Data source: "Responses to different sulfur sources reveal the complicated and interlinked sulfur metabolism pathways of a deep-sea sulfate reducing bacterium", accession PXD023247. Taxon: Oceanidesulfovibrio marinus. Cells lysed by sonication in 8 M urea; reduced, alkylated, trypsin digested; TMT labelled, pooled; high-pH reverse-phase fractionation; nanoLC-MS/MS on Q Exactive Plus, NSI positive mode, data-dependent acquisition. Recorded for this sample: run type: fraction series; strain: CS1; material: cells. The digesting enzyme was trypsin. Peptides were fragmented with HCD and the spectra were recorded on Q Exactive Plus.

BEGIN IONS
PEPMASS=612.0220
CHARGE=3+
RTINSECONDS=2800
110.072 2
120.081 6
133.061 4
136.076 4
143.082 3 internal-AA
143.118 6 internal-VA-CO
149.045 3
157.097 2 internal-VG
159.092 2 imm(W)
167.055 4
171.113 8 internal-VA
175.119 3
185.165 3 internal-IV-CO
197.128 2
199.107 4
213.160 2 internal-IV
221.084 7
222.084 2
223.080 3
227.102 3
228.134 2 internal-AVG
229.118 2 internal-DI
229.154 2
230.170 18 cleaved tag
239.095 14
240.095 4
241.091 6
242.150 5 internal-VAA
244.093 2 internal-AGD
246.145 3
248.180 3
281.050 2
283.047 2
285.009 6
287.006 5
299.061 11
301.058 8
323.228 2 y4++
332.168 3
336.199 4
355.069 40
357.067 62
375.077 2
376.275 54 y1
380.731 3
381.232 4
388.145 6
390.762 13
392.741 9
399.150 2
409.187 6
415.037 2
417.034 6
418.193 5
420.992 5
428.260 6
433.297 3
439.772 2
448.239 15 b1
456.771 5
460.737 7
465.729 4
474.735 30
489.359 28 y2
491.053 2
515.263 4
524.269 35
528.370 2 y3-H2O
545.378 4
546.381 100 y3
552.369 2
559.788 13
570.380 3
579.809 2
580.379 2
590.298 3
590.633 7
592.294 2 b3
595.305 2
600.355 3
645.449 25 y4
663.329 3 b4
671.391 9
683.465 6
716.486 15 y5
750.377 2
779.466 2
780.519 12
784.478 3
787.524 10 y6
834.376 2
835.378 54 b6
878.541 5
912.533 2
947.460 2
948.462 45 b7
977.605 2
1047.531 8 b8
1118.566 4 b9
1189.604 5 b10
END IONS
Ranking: {"[TMT6plex]-W[Dioxidation]SGAGDIVAAVGLK[TMT6plex]": 0.90}
Mass error: +2.2 ppm | Bonds covered: 11 of 13 | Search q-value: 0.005 | Source protein: Elongation factor G (fusA, A0A6P1ZH09) | Precursor neutral mass: 1833.044 Da | Order not shown by the fragments: S2-G3, G5-D6